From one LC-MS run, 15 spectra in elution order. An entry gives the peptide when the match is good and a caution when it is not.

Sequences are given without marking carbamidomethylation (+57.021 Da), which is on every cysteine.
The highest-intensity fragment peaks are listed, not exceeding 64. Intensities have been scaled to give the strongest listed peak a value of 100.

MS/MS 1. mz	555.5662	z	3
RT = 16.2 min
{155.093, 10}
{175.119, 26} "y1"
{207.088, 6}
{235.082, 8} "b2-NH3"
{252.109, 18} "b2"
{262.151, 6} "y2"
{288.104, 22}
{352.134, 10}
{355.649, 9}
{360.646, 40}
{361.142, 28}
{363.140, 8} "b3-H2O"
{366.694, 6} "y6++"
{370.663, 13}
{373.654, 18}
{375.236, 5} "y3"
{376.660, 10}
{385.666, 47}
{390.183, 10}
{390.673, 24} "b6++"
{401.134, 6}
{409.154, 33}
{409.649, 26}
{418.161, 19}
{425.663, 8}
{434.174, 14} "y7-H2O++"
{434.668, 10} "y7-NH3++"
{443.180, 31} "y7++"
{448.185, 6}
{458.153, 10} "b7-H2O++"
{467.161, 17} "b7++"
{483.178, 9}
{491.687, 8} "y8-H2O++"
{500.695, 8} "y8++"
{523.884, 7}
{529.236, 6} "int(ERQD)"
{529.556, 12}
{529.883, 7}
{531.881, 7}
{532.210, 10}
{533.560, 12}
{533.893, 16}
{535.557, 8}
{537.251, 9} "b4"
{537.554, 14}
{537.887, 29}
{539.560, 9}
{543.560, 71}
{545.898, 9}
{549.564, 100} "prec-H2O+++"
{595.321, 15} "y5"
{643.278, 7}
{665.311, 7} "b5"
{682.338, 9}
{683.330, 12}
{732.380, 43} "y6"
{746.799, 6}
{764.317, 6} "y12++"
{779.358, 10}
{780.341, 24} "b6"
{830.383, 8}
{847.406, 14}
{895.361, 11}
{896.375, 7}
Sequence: HNERQDDHGYISR + a calcium ion in place of two protons (+37.947 Da) (site open)
Confidence: 90%
Could also be: -
Observed mass: 1663.677 Da

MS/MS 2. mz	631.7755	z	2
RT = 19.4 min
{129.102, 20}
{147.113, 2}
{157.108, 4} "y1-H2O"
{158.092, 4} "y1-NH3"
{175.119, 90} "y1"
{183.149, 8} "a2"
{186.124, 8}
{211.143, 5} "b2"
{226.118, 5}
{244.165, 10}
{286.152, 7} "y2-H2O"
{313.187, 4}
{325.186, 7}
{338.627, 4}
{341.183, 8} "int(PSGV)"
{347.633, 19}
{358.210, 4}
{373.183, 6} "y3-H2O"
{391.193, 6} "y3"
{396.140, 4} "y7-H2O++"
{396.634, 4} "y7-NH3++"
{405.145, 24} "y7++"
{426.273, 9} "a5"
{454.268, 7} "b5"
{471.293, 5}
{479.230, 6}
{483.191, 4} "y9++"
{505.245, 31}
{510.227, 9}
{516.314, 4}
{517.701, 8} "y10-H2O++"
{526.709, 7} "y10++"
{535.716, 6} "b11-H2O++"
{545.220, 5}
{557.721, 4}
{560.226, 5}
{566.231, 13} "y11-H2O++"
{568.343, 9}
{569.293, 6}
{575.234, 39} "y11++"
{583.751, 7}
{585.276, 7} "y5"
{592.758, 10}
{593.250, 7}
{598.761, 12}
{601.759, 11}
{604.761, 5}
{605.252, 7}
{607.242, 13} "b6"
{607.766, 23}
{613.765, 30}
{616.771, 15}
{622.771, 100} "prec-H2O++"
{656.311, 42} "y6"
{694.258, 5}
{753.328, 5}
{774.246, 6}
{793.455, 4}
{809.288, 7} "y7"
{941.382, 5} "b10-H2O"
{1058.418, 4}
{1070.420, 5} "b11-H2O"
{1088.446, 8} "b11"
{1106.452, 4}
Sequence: IPSGVDAGHSER and a calcium ion in place of two protons (+37.947 Da), position not fixed by the fragments
Confidence: 90%
Could also be: -
Observed mass: 1261.536 Da

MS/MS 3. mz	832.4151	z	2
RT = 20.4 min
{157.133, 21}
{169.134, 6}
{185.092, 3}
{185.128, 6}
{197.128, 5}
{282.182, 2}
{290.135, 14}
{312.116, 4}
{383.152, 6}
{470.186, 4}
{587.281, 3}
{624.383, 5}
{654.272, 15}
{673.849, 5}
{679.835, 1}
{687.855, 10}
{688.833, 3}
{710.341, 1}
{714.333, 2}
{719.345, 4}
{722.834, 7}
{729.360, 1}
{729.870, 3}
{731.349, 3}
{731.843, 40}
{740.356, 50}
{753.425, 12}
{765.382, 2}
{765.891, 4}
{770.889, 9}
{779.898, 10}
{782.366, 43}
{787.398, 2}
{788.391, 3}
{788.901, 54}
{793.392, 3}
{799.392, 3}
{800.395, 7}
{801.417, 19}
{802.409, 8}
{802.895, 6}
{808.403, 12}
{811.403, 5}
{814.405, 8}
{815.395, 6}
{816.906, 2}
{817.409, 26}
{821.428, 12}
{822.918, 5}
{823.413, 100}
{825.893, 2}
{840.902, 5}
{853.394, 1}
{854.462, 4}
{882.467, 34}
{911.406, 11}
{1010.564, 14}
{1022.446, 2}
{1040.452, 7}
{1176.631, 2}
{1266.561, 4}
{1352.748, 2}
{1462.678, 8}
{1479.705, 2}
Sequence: no confident match
Observed mass: 1662.816 Da

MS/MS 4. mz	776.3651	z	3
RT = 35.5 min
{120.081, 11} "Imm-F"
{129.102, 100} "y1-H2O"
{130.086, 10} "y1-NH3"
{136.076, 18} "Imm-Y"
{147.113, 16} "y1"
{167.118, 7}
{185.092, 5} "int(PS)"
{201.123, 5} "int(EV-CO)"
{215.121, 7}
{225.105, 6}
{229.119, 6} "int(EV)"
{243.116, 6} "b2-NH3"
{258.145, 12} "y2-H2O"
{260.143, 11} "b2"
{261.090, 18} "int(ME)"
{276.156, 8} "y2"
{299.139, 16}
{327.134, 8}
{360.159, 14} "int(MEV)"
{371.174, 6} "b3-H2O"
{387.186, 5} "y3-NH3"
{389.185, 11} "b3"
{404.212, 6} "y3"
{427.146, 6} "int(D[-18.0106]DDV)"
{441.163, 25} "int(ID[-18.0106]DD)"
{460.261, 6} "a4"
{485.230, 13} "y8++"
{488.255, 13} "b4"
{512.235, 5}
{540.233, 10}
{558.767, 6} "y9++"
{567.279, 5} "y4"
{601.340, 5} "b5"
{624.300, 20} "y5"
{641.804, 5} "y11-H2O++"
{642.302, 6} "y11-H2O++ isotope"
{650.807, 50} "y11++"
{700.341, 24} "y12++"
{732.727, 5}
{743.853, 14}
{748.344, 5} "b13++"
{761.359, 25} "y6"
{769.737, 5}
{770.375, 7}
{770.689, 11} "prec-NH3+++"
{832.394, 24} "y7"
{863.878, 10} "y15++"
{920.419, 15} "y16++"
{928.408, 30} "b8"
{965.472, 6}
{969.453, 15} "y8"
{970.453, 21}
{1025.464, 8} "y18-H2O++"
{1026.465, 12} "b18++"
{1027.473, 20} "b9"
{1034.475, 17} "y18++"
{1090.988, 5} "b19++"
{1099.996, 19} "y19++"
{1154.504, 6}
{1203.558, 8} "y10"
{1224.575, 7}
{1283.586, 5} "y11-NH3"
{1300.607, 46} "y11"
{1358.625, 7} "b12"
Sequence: KMEVID[-18.0106]DDVPSFHAHGYQEK
Confidence: 30%
Could also be: KMEVIDD[-18.0106]DVPSFHAHGYQEK (confidence 30%); KMEVIDDD[-18.0106]VPSFHAHGYQEK (confidence 30%)
Same sequence; the site is what is uncertain.
Observed mass: 2326.073 Da

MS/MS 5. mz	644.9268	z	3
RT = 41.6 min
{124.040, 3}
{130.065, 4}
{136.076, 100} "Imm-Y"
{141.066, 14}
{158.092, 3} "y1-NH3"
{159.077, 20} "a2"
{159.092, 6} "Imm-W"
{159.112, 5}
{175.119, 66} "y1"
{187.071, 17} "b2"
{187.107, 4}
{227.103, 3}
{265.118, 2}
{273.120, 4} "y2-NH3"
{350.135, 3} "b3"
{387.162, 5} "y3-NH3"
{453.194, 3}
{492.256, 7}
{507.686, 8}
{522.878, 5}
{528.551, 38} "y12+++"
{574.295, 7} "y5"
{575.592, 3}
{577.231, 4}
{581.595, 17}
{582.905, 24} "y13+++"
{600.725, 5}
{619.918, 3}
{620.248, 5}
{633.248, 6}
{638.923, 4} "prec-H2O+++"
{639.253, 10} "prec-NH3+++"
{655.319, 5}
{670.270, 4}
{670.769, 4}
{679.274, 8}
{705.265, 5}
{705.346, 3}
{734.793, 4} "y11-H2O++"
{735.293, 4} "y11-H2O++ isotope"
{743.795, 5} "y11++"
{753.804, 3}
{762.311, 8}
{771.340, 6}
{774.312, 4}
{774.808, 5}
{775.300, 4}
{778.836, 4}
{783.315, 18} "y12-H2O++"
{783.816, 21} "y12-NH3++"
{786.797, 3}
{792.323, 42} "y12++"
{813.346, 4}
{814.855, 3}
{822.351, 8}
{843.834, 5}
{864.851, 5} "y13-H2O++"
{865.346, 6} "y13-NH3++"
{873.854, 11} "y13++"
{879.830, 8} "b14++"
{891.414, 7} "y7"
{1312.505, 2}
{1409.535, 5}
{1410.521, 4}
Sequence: GEYPEYQHWMGLNDR plus a calcium ion in place of two protons (+37.947 Da), site not determined
Confidence: 90%
Could also be: -
Observed mass: 1931.759 Da

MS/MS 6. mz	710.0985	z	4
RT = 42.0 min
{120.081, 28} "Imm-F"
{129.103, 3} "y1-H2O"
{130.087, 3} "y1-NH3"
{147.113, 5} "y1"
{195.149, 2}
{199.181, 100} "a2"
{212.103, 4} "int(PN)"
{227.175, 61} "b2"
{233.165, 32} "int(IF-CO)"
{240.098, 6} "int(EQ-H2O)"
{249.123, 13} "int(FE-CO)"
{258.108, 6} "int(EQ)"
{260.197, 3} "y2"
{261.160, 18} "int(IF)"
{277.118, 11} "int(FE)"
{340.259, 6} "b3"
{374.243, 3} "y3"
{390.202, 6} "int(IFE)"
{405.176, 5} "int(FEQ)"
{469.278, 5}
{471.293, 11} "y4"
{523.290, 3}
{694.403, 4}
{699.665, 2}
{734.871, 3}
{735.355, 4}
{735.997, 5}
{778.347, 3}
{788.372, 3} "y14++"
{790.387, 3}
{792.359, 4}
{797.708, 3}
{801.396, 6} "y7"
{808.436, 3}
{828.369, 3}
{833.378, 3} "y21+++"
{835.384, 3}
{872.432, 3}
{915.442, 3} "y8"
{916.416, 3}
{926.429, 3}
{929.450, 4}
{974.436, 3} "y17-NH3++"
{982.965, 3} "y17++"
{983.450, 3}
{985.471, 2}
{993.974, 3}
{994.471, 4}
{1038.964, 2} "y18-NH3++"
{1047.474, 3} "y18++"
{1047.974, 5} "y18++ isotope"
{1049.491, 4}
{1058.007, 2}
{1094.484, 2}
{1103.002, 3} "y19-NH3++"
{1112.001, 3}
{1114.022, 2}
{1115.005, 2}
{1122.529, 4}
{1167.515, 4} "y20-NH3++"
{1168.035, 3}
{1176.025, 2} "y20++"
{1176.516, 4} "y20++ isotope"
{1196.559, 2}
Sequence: IIIFEQENFQGHSHELNGP[+15.9949]CPNLK
Confidence: 65%
Could also be: IIIFEQENFQGHSHELNGPCP[+15.9949]NLK (confidence 5%); other (confidence 30%)
Same sequence; the site is what is uncertain.
Observed mass: 2836.365 Da

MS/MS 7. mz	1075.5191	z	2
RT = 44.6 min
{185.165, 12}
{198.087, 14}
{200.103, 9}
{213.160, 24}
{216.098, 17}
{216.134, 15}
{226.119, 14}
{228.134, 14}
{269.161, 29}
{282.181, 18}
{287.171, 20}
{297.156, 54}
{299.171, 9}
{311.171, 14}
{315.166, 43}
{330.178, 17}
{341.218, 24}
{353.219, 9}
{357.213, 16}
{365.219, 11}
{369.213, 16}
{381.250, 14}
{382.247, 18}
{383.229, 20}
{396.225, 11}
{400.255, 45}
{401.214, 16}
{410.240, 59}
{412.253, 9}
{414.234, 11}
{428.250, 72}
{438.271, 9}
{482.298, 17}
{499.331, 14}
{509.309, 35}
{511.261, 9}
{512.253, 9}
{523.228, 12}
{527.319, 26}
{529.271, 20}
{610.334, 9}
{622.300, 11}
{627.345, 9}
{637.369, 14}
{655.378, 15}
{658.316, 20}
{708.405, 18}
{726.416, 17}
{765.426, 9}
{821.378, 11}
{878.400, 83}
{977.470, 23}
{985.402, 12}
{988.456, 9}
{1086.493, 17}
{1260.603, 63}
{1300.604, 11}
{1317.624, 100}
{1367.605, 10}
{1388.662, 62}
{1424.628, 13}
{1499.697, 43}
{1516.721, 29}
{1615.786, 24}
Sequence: not identified
Observed mass: 2149.024 Da

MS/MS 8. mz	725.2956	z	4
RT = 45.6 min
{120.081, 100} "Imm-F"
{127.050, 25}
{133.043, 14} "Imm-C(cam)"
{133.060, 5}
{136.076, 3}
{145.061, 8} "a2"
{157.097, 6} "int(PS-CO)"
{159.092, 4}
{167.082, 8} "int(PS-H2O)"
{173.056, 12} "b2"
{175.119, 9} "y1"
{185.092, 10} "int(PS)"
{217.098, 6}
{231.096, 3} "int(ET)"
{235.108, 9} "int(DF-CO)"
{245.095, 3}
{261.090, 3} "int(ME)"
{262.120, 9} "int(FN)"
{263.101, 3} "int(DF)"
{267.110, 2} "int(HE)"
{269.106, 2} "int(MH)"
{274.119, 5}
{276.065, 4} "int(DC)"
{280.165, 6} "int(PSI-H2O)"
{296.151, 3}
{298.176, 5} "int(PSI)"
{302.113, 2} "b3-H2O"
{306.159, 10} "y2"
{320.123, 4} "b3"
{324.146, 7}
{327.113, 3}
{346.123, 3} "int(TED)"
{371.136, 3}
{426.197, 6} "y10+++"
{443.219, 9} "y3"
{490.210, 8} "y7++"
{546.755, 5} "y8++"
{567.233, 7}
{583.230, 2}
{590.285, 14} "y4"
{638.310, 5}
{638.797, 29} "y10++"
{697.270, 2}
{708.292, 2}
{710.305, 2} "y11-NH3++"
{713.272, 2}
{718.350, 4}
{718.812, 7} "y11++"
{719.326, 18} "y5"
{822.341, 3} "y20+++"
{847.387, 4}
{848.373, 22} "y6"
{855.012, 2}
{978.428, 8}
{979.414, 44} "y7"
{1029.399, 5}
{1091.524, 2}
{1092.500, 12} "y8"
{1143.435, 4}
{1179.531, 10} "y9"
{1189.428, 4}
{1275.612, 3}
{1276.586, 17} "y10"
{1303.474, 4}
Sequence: GDFNGQMHETTEDCPSIMEQ[+0.9840]FHMR
Confidence: 98%
Could also be: -
Chemical formula: C119H176N34O43S4; Theoretical neutral mass: 2897.1513 Da; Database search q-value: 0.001; Observed mass: 2897.153 Da

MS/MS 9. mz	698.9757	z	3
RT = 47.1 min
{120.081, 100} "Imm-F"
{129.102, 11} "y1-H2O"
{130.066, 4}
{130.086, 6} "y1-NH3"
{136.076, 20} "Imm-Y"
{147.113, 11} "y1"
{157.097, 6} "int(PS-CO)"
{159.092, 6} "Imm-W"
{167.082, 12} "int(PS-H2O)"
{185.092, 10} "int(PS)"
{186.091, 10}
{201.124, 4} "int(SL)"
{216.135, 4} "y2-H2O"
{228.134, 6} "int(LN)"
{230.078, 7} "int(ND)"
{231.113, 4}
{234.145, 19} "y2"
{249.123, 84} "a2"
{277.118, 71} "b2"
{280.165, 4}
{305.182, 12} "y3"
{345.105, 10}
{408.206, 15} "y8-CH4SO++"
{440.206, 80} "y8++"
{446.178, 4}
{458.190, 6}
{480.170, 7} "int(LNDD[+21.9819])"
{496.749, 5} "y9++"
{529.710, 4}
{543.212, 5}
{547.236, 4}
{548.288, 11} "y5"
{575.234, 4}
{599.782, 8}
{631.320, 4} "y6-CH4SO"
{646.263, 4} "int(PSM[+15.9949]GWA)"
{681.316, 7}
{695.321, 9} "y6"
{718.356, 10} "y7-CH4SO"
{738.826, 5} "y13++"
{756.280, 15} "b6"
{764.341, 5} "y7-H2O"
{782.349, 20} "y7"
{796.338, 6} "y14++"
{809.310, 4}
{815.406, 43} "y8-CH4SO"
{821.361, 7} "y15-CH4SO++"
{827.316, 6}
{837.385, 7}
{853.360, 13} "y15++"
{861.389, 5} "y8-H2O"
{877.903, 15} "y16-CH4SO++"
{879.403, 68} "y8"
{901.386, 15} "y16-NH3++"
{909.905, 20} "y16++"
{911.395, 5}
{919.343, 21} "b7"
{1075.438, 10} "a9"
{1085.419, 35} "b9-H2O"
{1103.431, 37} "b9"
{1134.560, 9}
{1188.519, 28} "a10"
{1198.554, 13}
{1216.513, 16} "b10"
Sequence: FELNDDYPSLPSM[+15.9949]GWASK plus a sodium ion in place of a proton (+21.982 Da), site not determined
Confidence: 90%
Could also be: -
Observed mass: 2093.905 Da

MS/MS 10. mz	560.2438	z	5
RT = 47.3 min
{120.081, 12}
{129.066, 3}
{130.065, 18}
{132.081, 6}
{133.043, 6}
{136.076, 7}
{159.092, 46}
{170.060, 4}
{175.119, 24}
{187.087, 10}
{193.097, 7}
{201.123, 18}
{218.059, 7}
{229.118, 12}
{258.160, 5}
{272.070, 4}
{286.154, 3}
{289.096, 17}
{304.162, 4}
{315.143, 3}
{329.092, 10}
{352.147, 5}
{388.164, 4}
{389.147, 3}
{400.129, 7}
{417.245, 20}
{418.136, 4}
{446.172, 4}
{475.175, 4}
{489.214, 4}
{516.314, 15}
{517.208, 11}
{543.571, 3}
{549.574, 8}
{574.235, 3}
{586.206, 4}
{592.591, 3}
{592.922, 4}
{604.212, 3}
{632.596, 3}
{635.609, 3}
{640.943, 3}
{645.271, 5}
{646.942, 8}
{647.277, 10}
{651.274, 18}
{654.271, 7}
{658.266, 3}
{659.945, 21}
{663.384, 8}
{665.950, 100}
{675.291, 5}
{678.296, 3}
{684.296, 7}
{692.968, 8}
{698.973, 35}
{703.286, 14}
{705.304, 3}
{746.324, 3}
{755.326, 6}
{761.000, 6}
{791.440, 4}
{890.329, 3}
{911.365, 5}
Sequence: no peptide assigned
Observed mass: 2796.183 Da

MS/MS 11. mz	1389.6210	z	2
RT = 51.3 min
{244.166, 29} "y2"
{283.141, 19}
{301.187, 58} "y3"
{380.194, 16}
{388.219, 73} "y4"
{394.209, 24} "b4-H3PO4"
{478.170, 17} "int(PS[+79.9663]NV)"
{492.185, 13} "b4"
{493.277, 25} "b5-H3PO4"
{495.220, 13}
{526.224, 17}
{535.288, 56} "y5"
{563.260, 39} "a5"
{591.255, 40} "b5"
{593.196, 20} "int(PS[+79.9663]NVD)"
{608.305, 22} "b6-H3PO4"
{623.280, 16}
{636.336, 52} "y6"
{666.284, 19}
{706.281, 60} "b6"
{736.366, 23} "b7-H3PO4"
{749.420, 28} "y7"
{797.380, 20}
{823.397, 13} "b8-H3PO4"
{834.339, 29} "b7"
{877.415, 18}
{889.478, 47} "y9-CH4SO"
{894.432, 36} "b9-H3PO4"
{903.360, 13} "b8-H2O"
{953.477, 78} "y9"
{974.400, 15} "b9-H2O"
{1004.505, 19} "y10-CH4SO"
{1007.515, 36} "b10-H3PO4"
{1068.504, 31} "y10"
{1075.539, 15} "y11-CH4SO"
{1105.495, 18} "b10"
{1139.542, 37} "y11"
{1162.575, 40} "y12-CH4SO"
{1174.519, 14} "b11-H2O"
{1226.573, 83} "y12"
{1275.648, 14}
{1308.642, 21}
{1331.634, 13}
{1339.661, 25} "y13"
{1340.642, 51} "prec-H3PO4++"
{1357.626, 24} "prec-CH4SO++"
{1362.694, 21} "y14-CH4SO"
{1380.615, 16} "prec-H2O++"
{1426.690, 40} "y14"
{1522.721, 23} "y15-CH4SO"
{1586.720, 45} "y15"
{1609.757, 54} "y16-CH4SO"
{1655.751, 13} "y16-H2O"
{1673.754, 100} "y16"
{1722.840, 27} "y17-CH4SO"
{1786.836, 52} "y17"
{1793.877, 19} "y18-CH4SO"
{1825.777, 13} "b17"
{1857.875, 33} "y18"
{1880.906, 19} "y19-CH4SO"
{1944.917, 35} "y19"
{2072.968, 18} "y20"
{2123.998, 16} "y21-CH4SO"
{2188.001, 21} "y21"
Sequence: LPS[+79.9663]NVDQSALSCSLSADGM[+15.9949]LTFSGPK
Confidence: 90%
Could also be: -
Chemical formula: C113H185N30O45PS2; Theoretical neutral mass: 2777.2289 Da; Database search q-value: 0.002; Observed mass: 2777.227 Da

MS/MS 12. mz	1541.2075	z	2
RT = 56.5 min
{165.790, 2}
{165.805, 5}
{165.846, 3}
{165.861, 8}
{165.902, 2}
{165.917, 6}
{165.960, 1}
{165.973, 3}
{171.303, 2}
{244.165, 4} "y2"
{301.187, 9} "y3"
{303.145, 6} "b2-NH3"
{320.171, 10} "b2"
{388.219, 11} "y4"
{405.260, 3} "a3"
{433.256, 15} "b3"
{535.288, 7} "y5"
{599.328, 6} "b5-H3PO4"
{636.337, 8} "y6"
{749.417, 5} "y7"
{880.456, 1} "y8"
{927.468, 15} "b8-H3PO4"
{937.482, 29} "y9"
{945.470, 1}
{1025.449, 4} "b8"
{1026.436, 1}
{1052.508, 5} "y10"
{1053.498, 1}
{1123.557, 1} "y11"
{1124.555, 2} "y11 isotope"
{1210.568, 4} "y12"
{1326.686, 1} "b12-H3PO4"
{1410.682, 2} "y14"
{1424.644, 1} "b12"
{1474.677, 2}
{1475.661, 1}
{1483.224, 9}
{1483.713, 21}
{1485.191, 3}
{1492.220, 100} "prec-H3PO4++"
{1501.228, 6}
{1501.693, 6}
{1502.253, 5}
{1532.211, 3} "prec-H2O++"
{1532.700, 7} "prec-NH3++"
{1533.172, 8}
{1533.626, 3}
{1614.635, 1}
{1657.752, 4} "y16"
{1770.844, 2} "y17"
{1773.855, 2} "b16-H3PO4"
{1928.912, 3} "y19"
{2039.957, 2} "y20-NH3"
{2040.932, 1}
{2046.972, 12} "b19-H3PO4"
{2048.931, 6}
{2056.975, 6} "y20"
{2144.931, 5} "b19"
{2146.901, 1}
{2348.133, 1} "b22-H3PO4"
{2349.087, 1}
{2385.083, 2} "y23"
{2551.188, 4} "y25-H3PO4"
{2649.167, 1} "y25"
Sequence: YRLPS[+79.9663]NVDQSALSCSLSADGMLTFSGPK
Confidence: 98%
Could also be: -
Chemical formula: C128H206N35O47PS2; Theoretical neutral mass: 3080.3984 Da; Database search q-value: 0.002; Observed mass: 3080.400 Da

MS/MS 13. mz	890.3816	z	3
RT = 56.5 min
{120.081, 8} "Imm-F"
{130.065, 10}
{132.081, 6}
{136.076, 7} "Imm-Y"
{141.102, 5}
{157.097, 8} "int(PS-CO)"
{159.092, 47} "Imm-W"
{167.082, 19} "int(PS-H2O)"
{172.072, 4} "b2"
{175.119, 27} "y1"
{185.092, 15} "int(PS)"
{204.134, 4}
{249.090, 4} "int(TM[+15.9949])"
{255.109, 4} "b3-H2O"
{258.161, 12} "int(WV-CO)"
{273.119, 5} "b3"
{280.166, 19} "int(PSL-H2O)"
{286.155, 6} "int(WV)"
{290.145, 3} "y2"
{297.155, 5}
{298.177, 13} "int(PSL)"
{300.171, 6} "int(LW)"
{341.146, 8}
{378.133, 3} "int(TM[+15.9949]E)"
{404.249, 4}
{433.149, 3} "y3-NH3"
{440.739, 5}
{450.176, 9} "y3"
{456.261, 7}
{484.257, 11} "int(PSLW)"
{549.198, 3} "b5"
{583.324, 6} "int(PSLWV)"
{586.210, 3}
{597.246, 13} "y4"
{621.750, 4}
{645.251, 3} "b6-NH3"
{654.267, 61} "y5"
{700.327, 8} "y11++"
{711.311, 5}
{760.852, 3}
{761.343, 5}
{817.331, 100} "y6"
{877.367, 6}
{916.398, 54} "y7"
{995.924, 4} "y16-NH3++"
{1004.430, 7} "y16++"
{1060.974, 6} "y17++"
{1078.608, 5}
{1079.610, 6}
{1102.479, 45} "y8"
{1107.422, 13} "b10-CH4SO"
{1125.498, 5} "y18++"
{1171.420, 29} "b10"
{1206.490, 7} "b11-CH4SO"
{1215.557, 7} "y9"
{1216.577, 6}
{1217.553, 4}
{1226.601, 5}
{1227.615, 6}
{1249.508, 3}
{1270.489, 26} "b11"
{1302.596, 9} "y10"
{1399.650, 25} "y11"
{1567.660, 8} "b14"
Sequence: GNTM[+15.9949]EIQEDDVPSLWVYGFCDR + a sodium ion in place of a proton (+21.982 Da) (site open)
Confidence: 90%
Could also be: -
Observed mass: 2668.123 Da

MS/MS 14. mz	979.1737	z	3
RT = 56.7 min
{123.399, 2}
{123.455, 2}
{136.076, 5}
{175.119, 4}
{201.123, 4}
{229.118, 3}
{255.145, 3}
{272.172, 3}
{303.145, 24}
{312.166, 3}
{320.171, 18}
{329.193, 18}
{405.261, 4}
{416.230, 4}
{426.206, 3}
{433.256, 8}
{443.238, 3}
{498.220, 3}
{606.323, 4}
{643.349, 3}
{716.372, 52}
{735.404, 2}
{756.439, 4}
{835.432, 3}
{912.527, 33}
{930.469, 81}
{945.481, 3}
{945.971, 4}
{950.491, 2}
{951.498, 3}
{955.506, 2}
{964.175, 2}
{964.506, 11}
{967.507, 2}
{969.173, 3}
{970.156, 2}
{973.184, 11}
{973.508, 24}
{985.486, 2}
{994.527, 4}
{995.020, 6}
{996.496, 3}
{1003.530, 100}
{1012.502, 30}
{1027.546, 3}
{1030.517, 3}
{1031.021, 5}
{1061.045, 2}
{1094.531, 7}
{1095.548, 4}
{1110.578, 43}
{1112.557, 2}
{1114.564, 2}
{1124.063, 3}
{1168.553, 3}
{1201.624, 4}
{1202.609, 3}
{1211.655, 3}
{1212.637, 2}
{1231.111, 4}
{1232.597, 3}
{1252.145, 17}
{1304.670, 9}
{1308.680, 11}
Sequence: no reliable match
Observed mass: 2934.499 Da

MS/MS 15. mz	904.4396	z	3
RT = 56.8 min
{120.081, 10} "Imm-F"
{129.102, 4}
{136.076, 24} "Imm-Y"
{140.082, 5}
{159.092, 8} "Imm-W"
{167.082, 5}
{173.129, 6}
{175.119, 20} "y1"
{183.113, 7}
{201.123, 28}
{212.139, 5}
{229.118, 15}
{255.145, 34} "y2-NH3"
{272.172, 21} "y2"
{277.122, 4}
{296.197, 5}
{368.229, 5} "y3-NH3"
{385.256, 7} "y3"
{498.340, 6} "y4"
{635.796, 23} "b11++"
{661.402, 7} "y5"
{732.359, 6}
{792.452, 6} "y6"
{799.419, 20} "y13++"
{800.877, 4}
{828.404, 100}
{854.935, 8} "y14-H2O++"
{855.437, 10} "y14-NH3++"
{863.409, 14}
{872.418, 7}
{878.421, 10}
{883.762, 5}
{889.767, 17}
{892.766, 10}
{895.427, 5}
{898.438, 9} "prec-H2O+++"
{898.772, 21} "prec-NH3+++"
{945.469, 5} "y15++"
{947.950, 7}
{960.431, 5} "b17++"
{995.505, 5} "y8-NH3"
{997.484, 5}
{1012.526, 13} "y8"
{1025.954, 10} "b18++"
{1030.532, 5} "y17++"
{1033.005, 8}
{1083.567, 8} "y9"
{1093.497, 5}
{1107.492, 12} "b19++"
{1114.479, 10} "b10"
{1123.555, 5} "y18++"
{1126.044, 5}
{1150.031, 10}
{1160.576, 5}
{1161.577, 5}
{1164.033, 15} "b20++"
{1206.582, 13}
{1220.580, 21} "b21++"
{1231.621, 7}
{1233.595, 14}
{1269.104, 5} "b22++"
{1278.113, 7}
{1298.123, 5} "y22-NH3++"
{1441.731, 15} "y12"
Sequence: VEGGTWAVYERPNFAGYMYILPR and a sodium ion in place of a proton (+21.982 Da), position not fixed by the fragments
Confidence: 90%
Could also be: -
Observed mass: 2710.297 Da

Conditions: Taxonomy: Bos taurus. The sample: material: lens cortex (laser capture microdissected). Proteins were subjected to digestion with trypsin. Instrument: Q Exactive Plus, HCD.